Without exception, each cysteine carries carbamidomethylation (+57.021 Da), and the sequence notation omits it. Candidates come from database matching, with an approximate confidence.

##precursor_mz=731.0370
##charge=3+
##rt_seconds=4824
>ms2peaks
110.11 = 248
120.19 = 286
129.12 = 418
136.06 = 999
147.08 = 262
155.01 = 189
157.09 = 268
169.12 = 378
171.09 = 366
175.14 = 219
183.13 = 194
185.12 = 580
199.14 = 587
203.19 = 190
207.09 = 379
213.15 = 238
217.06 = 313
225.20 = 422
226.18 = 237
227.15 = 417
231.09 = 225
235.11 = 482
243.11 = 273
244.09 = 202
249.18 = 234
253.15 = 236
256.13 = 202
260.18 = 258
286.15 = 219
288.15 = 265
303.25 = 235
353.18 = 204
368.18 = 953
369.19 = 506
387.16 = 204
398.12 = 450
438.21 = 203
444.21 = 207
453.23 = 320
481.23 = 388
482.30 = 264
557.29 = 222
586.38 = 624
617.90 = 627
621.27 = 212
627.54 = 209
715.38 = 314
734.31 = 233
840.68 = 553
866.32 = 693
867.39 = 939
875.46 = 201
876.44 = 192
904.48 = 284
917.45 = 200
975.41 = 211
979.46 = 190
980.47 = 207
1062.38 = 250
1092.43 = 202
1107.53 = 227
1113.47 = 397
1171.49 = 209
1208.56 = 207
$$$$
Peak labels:
y1: 147.08
y2: 260.18
y7++: 444.21
y9: 1113.47
y9++: 557.29
y15++: 840.68
y17++: 979.46
b2: 235.11
b3: 398.12
y1-H2O: 129.12
y2-NH3: 243.11
b2-H2O: 217.06
a2: 207.09
imm(H): 110.11
imm(Y): 136.06
Call: YAYIPALNATPEHIDMMLK, probability 0.90
Modified residues: none
Monoisotopic mass: 2190.0853 Da
Precursor error: +1.7 ppm
Order not fixed by the main ion series: Y1-A2, P5-T10, P11-E12, H13-M17

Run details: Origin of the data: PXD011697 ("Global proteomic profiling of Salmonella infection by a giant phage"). The sample material stems from Salmonella phage SPN3US. Sample conditions: material: cells; medium: M9CA medium with glucose. Digestion was done with trypsin. Run on Orbitrap Fusion Lumos. The fragment scans are low resolution (about ±0.5 m/z).